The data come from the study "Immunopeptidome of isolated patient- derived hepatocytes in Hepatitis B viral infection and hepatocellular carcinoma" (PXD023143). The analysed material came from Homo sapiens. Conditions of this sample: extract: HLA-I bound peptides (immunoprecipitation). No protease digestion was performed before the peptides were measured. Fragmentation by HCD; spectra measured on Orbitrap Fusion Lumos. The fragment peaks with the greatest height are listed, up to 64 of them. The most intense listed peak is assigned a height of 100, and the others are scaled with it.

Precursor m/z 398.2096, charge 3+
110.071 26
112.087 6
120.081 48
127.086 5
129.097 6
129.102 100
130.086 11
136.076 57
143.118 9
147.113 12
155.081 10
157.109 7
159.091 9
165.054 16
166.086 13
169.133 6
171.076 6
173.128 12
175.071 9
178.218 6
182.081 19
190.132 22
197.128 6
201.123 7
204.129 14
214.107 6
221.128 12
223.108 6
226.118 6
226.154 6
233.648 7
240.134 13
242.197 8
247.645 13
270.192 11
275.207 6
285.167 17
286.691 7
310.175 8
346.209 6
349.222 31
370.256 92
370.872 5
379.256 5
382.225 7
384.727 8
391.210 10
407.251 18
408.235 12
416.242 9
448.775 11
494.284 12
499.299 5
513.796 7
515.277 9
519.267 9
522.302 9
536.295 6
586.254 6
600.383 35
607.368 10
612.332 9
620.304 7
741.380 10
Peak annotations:
y1: 182.081
y2: 310.175
y4: 586.254
b2: 270.192
b3: 407.251
b3 2+: 204.129
b4: 494.284
b4 2+: 247.645
b5: 607.368
b2-NH3 2+: 127.086
a2: 242.197
a3: 379.256
imm(H): 110.071
imm(R-NH3): 112.087
imm(Y): 136.076
Call: RIHSLM[Oxidation]EKY
Probability: 99%
Close rivals: none close
Elemental formula: C52H85N15O15S
Monoisotopic mass: 1191.6070 Da
Mass error: -0.0 ppm
Share of listed intensity explained: 24%
Bonds covered: 6 of 8
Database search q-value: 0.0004
Species: Homo sapiens
Observed mass: 1191.607 Da
Stretches of unproven order: R1-I2, M6-E7